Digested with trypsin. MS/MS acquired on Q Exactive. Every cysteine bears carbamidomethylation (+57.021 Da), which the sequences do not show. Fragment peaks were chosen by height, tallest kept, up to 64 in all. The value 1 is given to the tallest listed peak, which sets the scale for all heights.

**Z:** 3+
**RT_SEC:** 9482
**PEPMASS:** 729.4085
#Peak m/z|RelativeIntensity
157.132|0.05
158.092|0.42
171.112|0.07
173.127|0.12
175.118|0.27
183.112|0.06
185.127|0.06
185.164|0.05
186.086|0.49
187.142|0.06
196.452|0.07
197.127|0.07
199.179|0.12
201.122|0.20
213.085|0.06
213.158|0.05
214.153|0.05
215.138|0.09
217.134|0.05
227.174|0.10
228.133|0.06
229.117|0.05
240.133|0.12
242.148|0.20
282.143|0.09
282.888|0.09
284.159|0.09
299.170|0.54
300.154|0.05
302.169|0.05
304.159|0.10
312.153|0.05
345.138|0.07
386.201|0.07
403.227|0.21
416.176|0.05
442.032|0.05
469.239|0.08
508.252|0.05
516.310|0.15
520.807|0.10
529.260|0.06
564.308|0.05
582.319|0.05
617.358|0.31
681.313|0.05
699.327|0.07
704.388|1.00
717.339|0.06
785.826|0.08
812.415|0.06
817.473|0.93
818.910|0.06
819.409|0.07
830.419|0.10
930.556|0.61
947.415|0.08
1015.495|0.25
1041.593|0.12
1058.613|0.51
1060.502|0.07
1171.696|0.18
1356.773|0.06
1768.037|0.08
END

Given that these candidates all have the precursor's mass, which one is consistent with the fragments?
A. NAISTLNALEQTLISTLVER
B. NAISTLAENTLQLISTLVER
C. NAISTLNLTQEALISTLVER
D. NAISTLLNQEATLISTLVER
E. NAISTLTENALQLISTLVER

E fits best. A count of matched b and y ions gives 11 for A, 14 for B, 11 for C, 11 for D and 16 for E.

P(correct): 0.99
Assignments:
y1	175.118
y2	304.159
y3	403.227
y4	516.310
y5	617.358
y6	704.388
y7	817.473
y8	930.556
y9	1058.613
y10	1171.696
y12	1356.773
b2	186.086
b3	299.170
b4	386.201
b8	830.419
b10	1015.495
y9-NH3	1041.593
y9-H2O^2	520.807
b3-NH3	282.143
b5-H2O	469.239
b6-H2O	582.319
b8-H2O	812.415
a2	158.092
AI-CO internal	157.132
IS-CO internal	173.127
IS-H2O internal	183.112
AI internal	185.127
LV-CO internal	185.164
TL-CO internal	187.142
TL-H2O internal	197.127
LI-CO internal	199.179
IS internal	201.122
LV internal	213.158
LQ-CO internal	214.153
TL internal	215.138
LI internal	227.174
VE internal	229.117
LQ internal	242.148
IST-H2O internal	284.159
IST internal	302.169
TEN internal	345.138
TENA internal	416.176